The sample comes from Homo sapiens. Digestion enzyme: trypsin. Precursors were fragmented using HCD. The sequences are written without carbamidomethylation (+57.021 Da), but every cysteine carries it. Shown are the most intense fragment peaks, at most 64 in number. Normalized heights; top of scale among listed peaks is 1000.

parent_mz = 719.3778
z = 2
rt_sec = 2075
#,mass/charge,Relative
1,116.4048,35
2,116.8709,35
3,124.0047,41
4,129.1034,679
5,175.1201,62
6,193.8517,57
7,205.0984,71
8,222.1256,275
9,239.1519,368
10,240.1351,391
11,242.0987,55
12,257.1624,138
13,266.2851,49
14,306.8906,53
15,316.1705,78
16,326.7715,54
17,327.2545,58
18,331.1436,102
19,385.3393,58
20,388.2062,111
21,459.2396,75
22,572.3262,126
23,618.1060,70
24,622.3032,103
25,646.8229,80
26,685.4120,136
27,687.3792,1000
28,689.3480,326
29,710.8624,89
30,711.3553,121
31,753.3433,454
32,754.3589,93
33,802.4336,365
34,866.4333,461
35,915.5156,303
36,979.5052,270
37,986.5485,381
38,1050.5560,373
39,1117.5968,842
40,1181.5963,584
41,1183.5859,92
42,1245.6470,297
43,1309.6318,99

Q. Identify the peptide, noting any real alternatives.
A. KQMALLMQM[Oxidation]TAR
Confidence in the match: 95%

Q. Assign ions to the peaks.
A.
parent-64^2	687.3792
y10-64	1117.5968
y10	1181.5963
y7	866.4333
y6	753.3433
b2-17	240.1351
y9-64	986.5485
y9	1050.5560
b2-18	239.1519
y7-64	802.4336
y6-64	689.3480
y8-64	915.5156
b11-18	1245.6470
y8	979.5052
b2	257.1624
b6	685.4120
b5	572.3262
b3	388.2062
y5	622.3032
int. QMA	331.1436
y11	1309.6318
parent-17^2	710.8624
y11-17^2	646.8229
int. MAL	316.1705
b4	459.2396
y1	175.1201

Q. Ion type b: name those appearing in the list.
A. b2, b3, b4, b5 and b6.

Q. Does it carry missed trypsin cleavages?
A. The sequence shows 1: after K1.

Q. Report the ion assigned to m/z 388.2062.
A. The annotation at m/z 388.2062 is b3, which stands for the first 3 residues (KQM), charge 1+.